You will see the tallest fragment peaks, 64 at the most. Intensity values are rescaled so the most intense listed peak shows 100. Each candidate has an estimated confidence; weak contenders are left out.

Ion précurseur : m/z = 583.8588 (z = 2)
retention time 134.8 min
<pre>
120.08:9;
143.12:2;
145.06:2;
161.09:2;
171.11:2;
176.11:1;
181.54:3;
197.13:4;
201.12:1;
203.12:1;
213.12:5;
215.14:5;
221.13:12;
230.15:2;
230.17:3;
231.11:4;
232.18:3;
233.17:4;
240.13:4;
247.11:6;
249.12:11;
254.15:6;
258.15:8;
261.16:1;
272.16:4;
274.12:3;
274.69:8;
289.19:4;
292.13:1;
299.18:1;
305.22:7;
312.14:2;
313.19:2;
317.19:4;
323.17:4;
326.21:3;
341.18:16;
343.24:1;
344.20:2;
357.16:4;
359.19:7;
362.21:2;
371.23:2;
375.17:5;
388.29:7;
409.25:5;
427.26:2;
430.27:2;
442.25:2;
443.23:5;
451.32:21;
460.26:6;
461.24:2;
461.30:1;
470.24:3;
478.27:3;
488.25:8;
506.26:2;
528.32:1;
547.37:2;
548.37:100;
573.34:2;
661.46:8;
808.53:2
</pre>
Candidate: SGLTFLPK(+304.21) (99%)
Modifications: a TMTpro tag on K8; Formula: C49[13C]7H92N10[15N]2O14; Calculated mass: 1165.7032 Da; Bonds covered: 6 of 7; From protein: GPI inositol-deacylase (Pgap1, Q3UUQ7); Protein's organism: Mus musculus; Order not fixed by the main ion series: S1-G2
Ion assignments:
451.32 y1
548.37 y2
661.46 y3
808.53 y4
145.06 b2
258.15 b3
359.19 b4
506.26 b5
240.13 b3-H2O
341.18 b4-H2O
488.25 b5-H2O
230.15 a3
478.27 a5
143.12 int GL-CO
171.11 int GL
197.13 int LT-H2O
215.14 int LT
221.13 int TF-CO
231.11 int TF-H2O
233.17 int FL-CO
249.12 int TF
254.15 int GLT-H2O
261.16 int FL
272.16 int GLT
344.20 int LTF-H2O
362.21 int LTF
120.08 Imm-F
305.22 cleaved tag

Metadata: The sample under study is from Mus musculus. Recorded for this sample: strain: Ts65Dn x B6C3F1 offspring; material: cerebral cortex synaptic fraction; extract: Triton-insoluble synaptic fraction. The protein sample was treated with trypsin for digestion. The instrument in this experiment was Orbitrap Fusion.